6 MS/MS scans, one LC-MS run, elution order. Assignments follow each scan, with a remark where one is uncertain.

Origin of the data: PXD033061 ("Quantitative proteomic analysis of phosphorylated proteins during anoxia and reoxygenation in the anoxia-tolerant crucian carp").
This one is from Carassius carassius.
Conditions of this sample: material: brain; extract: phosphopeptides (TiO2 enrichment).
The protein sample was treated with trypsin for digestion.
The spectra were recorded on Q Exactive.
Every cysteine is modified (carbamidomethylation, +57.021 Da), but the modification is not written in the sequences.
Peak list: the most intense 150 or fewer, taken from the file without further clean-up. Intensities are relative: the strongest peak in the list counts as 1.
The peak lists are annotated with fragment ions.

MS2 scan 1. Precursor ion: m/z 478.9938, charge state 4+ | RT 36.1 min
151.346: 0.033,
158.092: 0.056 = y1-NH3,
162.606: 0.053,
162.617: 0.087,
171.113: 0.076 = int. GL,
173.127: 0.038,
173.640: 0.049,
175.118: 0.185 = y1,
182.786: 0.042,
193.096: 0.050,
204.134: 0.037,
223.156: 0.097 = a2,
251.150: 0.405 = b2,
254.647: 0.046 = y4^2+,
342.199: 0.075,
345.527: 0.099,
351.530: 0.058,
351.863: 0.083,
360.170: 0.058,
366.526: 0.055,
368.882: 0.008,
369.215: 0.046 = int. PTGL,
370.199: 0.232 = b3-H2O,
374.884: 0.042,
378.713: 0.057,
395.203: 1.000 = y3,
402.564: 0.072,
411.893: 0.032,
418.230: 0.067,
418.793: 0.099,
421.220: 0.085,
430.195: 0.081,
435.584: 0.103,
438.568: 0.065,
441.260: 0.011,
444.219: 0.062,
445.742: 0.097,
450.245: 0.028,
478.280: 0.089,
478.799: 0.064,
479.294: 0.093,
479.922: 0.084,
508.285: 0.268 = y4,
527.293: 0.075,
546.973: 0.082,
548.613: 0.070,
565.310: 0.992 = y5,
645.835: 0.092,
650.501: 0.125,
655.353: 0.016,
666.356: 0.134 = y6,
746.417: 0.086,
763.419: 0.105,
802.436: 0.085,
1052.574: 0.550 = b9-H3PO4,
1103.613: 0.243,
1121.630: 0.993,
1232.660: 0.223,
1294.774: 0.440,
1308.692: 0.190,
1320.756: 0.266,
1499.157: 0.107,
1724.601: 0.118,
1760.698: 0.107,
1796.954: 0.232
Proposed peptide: HLHTQRPLS(+79.97)PTGLGYR
Probability: 70%
Alternatives: HLHT(+79.97)QRPLSPTGLGYR (prob. 15%)
Localization is not certain.
Protein: RNA-binding protein 15 (LOC113093919, A0A6P6P2Z0)

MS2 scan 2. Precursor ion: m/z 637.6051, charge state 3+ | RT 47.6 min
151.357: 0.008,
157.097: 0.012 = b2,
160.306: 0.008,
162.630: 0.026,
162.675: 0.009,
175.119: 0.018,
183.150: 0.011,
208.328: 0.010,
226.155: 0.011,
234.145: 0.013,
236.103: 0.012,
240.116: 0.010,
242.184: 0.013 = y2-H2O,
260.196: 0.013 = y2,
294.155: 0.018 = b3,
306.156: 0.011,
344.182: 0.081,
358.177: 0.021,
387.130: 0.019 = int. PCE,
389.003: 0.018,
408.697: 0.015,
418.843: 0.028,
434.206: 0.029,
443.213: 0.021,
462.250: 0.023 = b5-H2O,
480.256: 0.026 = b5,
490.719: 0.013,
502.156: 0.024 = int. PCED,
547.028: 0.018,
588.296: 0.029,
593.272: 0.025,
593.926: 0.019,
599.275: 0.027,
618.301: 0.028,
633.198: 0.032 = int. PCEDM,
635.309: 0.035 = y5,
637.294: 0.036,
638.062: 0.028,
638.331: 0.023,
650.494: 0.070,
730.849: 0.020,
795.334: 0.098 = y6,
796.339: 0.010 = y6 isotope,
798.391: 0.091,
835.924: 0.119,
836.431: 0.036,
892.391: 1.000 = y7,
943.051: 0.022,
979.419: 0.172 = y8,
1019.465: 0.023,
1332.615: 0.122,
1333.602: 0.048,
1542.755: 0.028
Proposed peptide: VGHSVSS(+79.97)PTSPCEDMIK
Probability: 80%
Alternatives: VGHSVS(+79.97)SPTSPCEDMIK (prob. 15%)
Localization is not certain.
Protein: Phytanoyl-CoA hydroxylase-interacting protein-like isoform X1 (LOC113111938, A0A6P6QIE9)

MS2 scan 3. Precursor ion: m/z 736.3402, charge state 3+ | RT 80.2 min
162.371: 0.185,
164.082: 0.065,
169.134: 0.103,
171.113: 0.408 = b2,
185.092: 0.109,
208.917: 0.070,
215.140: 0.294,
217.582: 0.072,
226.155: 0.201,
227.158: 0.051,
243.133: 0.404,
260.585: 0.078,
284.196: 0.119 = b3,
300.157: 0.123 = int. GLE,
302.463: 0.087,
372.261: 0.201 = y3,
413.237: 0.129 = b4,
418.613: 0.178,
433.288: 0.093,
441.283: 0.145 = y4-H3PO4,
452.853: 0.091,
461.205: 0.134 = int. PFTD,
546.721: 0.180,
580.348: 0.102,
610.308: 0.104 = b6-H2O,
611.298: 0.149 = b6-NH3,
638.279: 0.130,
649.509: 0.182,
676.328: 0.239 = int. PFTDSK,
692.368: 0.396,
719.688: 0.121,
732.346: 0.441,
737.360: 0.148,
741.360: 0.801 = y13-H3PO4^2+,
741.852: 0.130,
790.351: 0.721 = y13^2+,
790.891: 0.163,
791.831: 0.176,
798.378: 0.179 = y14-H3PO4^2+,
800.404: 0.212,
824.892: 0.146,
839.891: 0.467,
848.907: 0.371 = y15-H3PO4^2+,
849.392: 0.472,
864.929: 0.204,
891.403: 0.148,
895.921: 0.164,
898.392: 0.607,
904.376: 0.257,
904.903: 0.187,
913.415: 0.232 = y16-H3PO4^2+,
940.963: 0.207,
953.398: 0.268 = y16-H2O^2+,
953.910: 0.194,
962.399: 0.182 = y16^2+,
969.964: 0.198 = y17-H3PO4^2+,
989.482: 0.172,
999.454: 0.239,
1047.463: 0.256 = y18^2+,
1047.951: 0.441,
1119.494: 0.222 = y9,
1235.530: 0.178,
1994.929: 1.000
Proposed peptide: LGLETNPFTDSKS(+79.97)PTS(+79.97)PKK
Probability: 80%
Alternatives: LGLETNPFTDSKSPT(+79.97)S(+79.97)PKK (prob. 5%); LGLETNPFTDS(+79.97)KSPTS(+79.97)PKK (prob. 5%)
Localization is not certain.
Protein: Microtubule-associated protein 1B-like (LOC113049537, A0A6P6K7B5)

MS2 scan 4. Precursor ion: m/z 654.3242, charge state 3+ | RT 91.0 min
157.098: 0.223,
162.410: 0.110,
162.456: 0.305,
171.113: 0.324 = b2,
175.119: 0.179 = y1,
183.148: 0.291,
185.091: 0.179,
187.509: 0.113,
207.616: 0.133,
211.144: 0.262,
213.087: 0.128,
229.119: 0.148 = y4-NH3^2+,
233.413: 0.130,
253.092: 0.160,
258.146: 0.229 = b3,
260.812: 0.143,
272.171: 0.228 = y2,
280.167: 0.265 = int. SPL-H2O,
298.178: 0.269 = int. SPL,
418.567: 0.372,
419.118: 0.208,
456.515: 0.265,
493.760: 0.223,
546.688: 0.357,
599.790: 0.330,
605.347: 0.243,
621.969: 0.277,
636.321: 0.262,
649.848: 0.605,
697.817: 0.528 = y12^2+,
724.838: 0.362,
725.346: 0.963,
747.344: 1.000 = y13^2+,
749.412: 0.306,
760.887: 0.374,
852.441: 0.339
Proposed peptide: AVSPLVVSSTHS(+79.97)LEAMPR
Probability: 40%
Alternatives: AVSPLVVS(+79.97)STHSLEAMPR (prob. 20%); AVSPLVVSS(+79.97)THSLEAMPR (prob. 15%); AVSPLVVSST(+79.97)HSLEAMPR (prob. 15%)
Localization is not certain.

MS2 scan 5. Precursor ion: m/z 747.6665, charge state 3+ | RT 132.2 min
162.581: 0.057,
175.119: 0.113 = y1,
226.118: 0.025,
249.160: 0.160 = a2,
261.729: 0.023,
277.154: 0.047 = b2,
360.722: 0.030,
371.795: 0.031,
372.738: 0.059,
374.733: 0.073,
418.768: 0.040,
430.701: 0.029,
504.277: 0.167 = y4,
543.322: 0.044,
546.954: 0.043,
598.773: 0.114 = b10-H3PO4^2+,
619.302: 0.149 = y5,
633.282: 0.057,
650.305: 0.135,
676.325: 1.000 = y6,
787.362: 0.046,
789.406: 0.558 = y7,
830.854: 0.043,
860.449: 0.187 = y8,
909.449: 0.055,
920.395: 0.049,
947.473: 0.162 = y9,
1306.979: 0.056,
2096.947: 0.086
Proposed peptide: YLLS(+79.97)RS(+79.97)IDGESALGDTLDR
Probability: 85%
Modified residues: phosphorylation on S4 and phosphorylation on S6 | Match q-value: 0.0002 | Residues the ladder does not order: Y1-L2, L3-E10, T16-D18

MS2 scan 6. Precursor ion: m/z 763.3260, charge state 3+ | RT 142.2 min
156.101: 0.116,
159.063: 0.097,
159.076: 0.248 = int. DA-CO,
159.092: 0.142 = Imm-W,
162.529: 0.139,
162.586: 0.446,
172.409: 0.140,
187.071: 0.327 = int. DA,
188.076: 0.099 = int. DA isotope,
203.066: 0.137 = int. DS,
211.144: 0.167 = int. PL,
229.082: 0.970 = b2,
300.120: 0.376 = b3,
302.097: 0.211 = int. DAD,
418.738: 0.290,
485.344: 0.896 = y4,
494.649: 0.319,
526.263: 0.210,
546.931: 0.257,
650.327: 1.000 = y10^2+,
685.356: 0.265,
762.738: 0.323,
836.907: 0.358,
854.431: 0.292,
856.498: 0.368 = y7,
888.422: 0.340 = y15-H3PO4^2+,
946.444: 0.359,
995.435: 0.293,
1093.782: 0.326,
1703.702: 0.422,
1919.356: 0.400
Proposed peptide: (+42.01)-ADADSWDADS(+79.97)FELEEPLKK
Probability: 75%
Alternatives: (+42.01)-ADADS(+79.97)WDADSFELEEPLKK (prob. 15%)
Localization is not certain.
Protein: Eukaryotic translation initiation factor 3 subunit J (LOC113067051, A0A6P6MEY8)